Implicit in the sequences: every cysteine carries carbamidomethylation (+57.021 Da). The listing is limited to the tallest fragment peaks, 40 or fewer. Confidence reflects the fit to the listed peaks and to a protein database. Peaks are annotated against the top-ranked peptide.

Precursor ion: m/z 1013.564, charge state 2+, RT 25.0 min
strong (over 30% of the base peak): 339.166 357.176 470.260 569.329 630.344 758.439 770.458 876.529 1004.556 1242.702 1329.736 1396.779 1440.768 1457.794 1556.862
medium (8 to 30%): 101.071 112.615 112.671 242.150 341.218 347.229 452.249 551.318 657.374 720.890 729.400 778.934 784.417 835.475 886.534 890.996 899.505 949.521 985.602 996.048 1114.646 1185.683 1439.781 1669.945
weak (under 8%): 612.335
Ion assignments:
- 101.071: immonium Q
- 242.150: int(QL)
- 339.166: b3-H2O
- 341.218: int(VQL)
- 347.229: y3
- 357.176: b3
- 452.249: b4-H2O
- 470.260: b4
- 551.318: b5-H2O
- 569.329: b5
- 612.335: y6-H2O
- 630.344: y6
- 720.890: y14-NH3²⁺
- 729.400: y14²⁺
- 758.439: y7
- 778.934: y15²⁺
- 784.417: b7
- 835.475: y16²⁺
- 886.534: y8
- 890.996: y17-NH3²⁺
- 899.505: y17²⁺
- 985.602: y9
- 1004.556: p-H2O²⁺
- 1114.646: y10
- 1185.683: y11
- 1242.702: y12
- 1329.736: y13
- 1396.779: b13
- 1439.781: y14-H2O
- 1440.768: y14-NH3
- 1457.794: y14
- 1556.862: y15
- 1669.945: y16
Likeliest peptide: EVQLVQSGAEVKKPGESLK
Assignment confidence: 99%
Chemical formula: C88H152N24O30
Theoretical neutral mass: 2025.1106 Da
Backbone bonds with an ion: 13 of 18
Protein's organism: Homo sapiens
Neutral mass: 2025.113 Da
Residues the ladder does not order: E1-V2, P14-E16, S17-K19

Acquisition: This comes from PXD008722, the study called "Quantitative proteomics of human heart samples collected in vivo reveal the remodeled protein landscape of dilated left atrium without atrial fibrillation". Derived from Homo sapiens. The sample: material: right atrium biopsy; clinical group: mitral valve regurgitation; fraction: 5. The protein sample was treated with trypsin for digestion. The mass spectrometer used was Q Exactive, with HCD as the fragmentation method.